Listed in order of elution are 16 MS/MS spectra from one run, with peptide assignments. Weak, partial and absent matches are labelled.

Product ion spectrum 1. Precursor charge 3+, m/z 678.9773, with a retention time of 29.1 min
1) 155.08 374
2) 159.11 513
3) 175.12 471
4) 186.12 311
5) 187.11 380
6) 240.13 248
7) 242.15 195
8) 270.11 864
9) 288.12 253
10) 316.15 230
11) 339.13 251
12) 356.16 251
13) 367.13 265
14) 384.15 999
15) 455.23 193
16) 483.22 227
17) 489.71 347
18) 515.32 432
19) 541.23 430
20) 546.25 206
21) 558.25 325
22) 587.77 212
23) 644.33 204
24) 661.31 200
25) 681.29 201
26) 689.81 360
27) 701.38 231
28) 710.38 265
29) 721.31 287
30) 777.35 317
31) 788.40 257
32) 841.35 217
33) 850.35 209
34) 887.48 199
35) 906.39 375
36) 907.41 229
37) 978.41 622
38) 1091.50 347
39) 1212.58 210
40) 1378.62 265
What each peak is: a2 159.11 | b2 187.11 | int(PGD) 270.11 | int(TEG) 288.12 | b3 316.15 | int(PGDN) 384.15 | int(PGDNV) 483.22 | b8 2+ 489.71 | y6-NH3 541.23 | b9 2+ 546.25 | y6 558.25 | b10-H2O 2+ 587.77 | b12-NH3 2+ 681.29 | b12 2+ 689.81 | b6 721.31 | b7 850.35 | b8 978.41 | b9 1091.50 | b12 1378.62
Possible identities:
#1 SVEMHHEQLTEGVPGDNVG	0.90
Monoisotopic mass: 2033.9113 Da | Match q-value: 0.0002 | Protein: Elongation factor 1-alpha (A0A6B9ESN0)

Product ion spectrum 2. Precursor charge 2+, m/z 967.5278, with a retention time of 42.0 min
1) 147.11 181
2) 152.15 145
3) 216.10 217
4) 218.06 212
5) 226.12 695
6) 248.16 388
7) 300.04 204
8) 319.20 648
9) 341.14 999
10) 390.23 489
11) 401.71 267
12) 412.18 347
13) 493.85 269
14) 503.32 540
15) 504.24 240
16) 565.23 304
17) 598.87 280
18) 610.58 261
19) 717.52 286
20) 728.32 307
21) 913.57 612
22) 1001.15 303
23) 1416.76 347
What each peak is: y1 147.11 | y2 248.16 | y3 319.20 | int(PQD) 341.14 | y4 390.23 | int(PQDA) 412.18 | y5 503.32 | y9 913.57
Possible identities:
#1 YKPQDATTNPSLILAATK with an M+2 precursor	0.90
Monoisotopic mass: 1931.0364 Da | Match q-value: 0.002 | Protein: Transaldolase (MMYC01_207653, A0A175VW03)

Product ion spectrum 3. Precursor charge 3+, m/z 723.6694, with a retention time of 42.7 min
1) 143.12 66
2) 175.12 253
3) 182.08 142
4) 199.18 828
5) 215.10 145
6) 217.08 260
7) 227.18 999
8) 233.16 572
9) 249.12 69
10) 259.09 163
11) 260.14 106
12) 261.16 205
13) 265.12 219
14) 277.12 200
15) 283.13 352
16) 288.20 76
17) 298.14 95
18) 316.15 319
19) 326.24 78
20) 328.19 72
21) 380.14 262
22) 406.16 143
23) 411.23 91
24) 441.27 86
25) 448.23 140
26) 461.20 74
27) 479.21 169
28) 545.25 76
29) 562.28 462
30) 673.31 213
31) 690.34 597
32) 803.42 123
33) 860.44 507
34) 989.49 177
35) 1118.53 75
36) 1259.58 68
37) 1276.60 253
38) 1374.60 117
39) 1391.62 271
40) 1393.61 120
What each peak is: y1 175.12 | a2 233.16 | int(FE-CO) 249.12 | int(EE) 259.09 | int(MK) 260.14 | b2 261.16 | int(FE) 277.12 | y2 288.20 | int(FEE) 406.16 | y3 448.23 | y4-NH3 545.25 | y4 562.28 | y5-NH3 673.31 | y5 690.34 | y6 803.42 | y7 860.44 | y8 989.49 | y9 1118.53 | y11 1276.60 | y12-NH3 1374.60 | y12 1391.62
Possible identities:
#1 IFEEMKN(deam)GTEEGLQNC(cam)IR	0.90
Monoisotopic mass: 2167.9878 Da | Protein: glutamate--tRNA ligase (MMYC01_207273, A0A175VZ50)

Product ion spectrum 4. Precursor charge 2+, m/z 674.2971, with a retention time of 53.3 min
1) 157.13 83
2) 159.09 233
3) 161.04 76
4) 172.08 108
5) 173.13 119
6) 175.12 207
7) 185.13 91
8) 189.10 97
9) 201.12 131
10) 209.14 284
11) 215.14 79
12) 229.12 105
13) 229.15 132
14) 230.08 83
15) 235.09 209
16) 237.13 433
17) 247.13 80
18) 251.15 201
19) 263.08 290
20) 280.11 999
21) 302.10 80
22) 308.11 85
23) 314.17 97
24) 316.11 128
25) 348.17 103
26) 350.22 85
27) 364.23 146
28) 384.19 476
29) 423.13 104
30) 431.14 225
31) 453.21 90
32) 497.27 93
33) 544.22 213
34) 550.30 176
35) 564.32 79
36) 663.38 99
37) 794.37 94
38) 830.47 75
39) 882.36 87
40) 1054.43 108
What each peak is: y2-H2O 229.12 | y2 247.13 | a2 280.11 | int(DDA) 302.10 | b2 308.11 | int(AEI) 314.17 | int(DAE) 316.11 | int(IHV) 350.22 | int(IIH) 364.23 | y3 384.19 | b3 423.13 | int(DDAE) 431.14 | y4 497.27
Possible identities:
#1 C(cam)FDDAEIIHVE	0.99
Monoisotopic mass: 1346.5813 Da | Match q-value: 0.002 | Protein: Obg-like ATPase 1 (MMYC01_206335, A0A175W112)

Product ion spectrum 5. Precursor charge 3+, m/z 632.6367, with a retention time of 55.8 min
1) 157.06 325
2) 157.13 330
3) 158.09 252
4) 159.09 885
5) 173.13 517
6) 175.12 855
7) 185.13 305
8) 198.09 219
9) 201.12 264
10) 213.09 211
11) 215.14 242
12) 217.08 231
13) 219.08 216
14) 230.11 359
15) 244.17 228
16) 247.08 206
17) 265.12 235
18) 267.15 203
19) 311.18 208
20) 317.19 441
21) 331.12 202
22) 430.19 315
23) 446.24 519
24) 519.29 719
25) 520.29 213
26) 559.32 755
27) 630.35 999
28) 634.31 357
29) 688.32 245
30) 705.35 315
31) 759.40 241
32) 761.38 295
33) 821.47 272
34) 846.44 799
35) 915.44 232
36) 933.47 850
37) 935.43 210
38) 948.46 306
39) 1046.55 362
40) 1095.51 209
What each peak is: int(AL-CO) 157.13 | y1-NH3 158.09 | int(LS-CO) 173.13 | y1 175.12 | int(AL) 185.13 | int(LS) 201.12 | int(SE) 217.08 | y3 317.19 | int(SNE) 331.12 | b4 430.19 | y4 446.24 | y5 559.32 | y6 630.35 | y7 759.40 | y8 846.44 | y9-H2O 915.44 | y9 933.47 | precursor 2+ 948.46 | y10 1046.55
Possible identities:
#1 VSNEYEQLSSEALEAAR	0.99
Monoisotopic mass: 1894.8908 Da | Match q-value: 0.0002 | Protein: Uncharacterized protein (MMYC01_205611, A0A175W0T9)

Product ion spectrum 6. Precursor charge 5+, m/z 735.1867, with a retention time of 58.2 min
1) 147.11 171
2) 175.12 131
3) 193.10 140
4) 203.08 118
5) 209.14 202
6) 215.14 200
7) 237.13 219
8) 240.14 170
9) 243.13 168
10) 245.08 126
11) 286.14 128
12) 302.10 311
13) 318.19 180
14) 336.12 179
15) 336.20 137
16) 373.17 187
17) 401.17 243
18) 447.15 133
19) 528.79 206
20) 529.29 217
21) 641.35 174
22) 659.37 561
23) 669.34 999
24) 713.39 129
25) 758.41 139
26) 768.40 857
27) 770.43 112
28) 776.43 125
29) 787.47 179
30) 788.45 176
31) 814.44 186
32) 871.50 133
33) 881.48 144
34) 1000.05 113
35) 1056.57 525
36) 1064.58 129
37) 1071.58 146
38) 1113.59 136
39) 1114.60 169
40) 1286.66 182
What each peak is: y1 147.11 | a2 209.14 | int(LE-CO) 215.14 | b2 237.13 | int(LE) 243.13 | int(GEV) 286.14 | b3-H2O 318.19 | int(GYD) 336.12 | b3 336.20 | y10 2+ 528.79 | y10 2+ iso1 529.29 | y6 659.37 | b6 669.34 | b7 768.40 | y7 787.47 | y15 2+ 814.44 | b8 881.48 | y10 1056.57 | y20 2+ 1113.59 | y12 1286.66
Possible identities:
#1 HVVFGEVLEGYDVVEKIENVKTEPGDKPSQTVK with an M+2 precursor	0.90
Monoisotopic mass: 3668.8938 Da | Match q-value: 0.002 | Protein: Peptidyl-prolyl cis-trans isomerase (MMYC01_205749, A0A175W0I4)

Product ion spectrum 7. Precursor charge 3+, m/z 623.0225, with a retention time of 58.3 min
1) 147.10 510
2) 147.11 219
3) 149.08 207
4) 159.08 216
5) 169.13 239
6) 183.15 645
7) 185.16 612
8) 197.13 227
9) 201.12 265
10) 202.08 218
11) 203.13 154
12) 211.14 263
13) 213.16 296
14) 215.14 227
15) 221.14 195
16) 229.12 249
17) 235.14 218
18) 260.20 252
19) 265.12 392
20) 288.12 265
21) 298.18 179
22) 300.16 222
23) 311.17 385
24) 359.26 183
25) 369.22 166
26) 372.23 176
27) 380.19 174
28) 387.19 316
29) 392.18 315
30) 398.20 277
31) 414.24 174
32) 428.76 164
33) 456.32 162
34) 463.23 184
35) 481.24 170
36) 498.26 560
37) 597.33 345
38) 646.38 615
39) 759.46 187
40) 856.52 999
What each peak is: y1 147.11 | a2 185.16 | b2 213.16 | y2 260.20 | int(SAE) 288.12 | int(TVP) 298.18 | int(AEV) 300.16 | int(NPV) 311.17 | y3 359.26 | int(PISA) 369.22 | int(SAEV) 387.19 | int(SNPV) 398.20 | b4 414.24 | y8 2+ 428.76 | int(PISAE) 498.26 | int(PISAEV) 597.33 | y6 646.38 | y7 759.46 | y8 856.52
Possible identities:
#1 VISNPVNSTVPISAEVLK	0.90
Monoisotopic mass: 1866.0462 Da | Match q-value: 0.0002 | Protein: Malate dehydrogenase (MMYC01_208762, A0A175VPT8)

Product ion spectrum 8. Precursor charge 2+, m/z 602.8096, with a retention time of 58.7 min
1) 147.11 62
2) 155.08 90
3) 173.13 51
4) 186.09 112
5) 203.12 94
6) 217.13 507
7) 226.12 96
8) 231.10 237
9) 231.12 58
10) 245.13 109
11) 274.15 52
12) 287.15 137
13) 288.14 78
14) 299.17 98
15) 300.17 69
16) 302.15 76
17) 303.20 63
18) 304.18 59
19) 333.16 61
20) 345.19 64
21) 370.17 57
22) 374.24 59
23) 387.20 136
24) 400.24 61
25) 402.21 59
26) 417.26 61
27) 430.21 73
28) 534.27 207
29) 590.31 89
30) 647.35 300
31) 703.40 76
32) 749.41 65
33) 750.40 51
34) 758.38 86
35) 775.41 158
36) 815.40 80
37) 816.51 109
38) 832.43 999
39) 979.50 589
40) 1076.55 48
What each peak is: int(GP) 155.08 | int(GQ) 186.09 | int(PF-CO) 217.13 | b3 226.12 | y2 231.10 | int(PF) 245.13 | int(GQL) 299.17 | int(GPF) 302.15 | int(FR) 304.18 | int(FGQ) 333.16 | y3-NH3 370.17 | y3 387.20 | a5 402.21 | int(LFR) 417.26 | b5 430.21 | y4 534.27 | y5 647.35 | y6-NH3 758.38 | y6 775.41 | y7-NH3 815.40 | y7 832.43 | y8 979.50 | y9 1076.55
Possible identities:
#1 AGPFGQLFRPD	0.99
Monoisotopic mass: 1203.6037 Da | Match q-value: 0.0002

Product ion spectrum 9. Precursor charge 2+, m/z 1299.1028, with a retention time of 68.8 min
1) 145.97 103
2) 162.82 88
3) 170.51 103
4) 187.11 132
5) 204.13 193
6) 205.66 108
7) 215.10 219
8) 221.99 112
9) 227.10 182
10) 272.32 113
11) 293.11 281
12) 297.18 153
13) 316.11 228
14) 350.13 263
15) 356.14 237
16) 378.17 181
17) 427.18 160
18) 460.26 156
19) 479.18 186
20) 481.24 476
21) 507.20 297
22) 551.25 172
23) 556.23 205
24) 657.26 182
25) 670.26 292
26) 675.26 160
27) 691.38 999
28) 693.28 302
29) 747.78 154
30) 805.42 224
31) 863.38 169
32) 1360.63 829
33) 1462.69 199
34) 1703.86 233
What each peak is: a2 187.11 | y2 204.13 | b2 215.10 | int(PE) 227.10 | int(YE) 293.11 | int(EGE) 316.11 | int(YEG) 350.13 | int(PEE) 356.14 | b3 378.17 | int(PEEA) 427.18 | int(YEGE) 479.18 | y5 481.24 | b4 507.20 | int(PEEAE) 556.23 | b6-H2O 675.26 | y7 691.38 | b6 693.28 | y8 805.42 | y13 1360.63 | b13 1462.69
Possible identities:
#1 DVYEGEVTELTPEEAENPLGGYGK with an M+1 precursor	0.90
Monoisotopic mass: 2595.1864 Da | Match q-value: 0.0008 | Protein: RuvB-like helicase (MMYC01_201191, A0A175WI33)

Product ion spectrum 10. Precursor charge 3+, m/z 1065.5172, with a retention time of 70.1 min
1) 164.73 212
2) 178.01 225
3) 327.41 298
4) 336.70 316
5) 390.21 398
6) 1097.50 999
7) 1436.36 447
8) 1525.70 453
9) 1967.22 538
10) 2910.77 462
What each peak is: y3 390.21 | b9 1097.50
Possible identities:
#1 M(ox)RETAESYLGGTVSNAVITVPAYFNDSQR with an M+2 precursor	0.60
#2 anything else	0.40

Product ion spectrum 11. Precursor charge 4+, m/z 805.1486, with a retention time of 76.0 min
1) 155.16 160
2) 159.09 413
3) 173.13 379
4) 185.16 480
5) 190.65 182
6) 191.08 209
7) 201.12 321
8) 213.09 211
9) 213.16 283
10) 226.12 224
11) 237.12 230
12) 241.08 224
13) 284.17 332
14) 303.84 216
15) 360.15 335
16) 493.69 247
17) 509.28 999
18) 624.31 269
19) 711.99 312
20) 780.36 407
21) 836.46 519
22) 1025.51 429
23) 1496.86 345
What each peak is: immonium W 159.09 | a2 185.16 | int(DP) 213.09 | b2 213.16 | int(PQ) 226.12 | y2 284.17 | y4 509.28 | y5 624.31 | y7 836.46
Possible identities:
#1 VLNSYWIN(deam)EDSTYKYYEVILVDPQHK	0.30
#2 VLN(deam)SYWINEDSTYKYYEVILVDPQHK	0.25
#3 anything else	0.45

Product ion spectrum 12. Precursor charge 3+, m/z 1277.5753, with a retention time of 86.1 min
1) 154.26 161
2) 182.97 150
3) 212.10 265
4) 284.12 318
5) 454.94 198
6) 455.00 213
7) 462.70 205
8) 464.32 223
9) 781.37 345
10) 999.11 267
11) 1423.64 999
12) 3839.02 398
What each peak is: int(PDA) 284.12 | y7 781.37 | y13 1423.64
Possible identities:
#1 SENPASAEGGFLNDVNPESEVVYPDAMVESGFDEVK with an M+2 precursor	0.55
#2 anything else	0.45

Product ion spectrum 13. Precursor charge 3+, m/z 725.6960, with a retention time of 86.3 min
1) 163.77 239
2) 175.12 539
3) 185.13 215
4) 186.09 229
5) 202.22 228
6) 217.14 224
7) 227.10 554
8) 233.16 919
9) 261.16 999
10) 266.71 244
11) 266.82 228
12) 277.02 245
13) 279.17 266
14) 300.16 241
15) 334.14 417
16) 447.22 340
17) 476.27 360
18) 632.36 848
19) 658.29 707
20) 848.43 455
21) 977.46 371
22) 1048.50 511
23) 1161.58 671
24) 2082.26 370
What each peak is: y1 175.12 | int(LA) 185.13 | b2 186.09 | int(PE) 227.10 | y4 476.27 | y6 632.36 | b6-NH3 658.29 | y8 848.43 | y9 977.46 | y10 1048.50 | y11 1161.58
Possible identities:
#1 QGLN(deam)NFPEILAETDGVMVAR	0.45
#2 QGLNN(deam)FPEILAETDGVMVAR	0.40
#3 anything else	0.15
Protein: Pyruvate kinase (G0Z839)

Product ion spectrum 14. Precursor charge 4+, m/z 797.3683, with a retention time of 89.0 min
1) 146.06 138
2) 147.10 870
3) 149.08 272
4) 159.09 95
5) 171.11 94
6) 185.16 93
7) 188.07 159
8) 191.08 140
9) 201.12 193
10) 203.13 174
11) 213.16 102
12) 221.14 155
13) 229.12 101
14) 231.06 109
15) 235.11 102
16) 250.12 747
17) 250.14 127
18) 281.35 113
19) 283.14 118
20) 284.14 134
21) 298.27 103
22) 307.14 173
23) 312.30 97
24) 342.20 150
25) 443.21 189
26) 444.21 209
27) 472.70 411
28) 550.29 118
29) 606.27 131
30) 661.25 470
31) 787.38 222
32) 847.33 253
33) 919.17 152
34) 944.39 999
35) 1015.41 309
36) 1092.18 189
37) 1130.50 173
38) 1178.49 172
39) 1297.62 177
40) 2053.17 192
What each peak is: immonium W 159.09 | y2 307.14 | int(VLDD) 443.21 | y3 444.21 | y7 2+ 472.70 | y5 661.25 | y6 847.33 | y7 944.39 | y8 1015.41 | y9 1178.49
Possible identities:
#1 N(deam)YNDIVLDDTKDVLIEFYAPWC(cam)GHC(cam)K	0.55
#2 NYN(deam)DIVLDDTKDVLIEFYAPWC(cam)GHC(cam)K	0.35
Protein: Protein disulfide-isomerase (MMYC01_208773, A0A175VSH5)

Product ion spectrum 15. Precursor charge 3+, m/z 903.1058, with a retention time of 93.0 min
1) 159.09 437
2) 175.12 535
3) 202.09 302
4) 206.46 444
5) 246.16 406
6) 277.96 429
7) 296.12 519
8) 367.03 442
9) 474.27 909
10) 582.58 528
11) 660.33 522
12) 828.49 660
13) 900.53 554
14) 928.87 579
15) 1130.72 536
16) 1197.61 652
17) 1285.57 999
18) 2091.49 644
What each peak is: immonium W 159.09 | y1 175.12 | b3 202.09 | y2 246.16 | y4 474.27 | y6 660.33 | y11 1285.57
Possible identities:
#1 GGSWVVVDPTINPVAMEMYADVEAR with an M+1 precursor	0.90
Monoisotopic mass: 2705.2829 Da | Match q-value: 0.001 | Protein: Acetyl-CoA carboxylase (MMYC01_204157, A0A175W6D6)

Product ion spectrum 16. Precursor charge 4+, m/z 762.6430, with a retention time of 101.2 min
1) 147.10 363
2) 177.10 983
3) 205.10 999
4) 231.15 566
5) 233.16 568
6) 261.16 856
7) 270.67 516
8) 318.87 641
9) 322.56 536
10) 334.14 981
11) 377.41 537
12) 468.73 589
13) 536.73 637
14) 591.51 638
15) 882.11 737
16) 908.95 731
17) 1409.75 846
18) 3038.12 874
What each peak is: a2 177.10 | b2 205.10 | b3 334.14 | y15 2+ 908.95 | y12 1409.75
Possible identities:
#1 GFEVLFLVDPIDEYAMTQLKEFEGKK with an M+1 precursor	0.60
#2 anything else	0.40

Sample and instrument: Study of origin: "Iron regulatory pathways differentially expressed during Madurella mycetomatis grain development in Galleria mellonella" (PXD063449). The sample was sourced from Madurella mycetomatis. Madurella mycetomatis grain formation was studied in a Galleria mellonella larval infection model by transcriptomics. The digesting enzyme was trypsin. MS/MS on Q Exactive, fragmentation by HCD.